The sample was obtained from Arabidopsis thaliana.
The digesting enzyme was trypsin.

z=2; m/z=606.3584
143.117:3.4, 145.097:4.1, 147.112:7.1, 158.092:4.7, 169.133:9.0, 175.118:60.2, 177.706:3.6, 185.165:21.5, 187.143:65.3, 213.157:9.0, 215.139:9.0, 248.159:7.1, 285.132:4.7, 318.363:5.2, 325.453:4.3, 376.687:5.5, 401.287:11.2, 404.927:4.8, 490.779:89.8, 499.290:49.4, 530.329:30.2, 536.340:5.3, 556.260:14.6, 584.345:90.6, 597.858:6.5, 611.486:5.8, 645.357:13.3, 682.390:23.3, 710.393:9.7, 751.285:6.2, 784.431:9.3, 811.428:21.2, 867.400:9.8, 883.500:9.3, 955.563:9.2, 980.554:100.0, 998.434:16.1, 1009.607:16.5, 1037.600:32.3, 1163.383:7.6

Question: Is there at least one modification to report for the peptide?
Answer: The answer is no.

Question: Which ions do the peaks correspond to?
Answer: y1 175.118; y3 401.287; y4 530.329; y5 645.357; y8^2+ 499.290; b2 215.139; b6 682.390; b7 811.428; b9 1037.600; y1-NH3 158.092; y6-NH3 784.431; y7-NH3 883.500; y8-NH3 980.554; y8-NH3^2+ 490.779; a2 187.143; a9 1009.607

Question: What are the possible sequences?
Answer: TLPVRDEILR - 0.98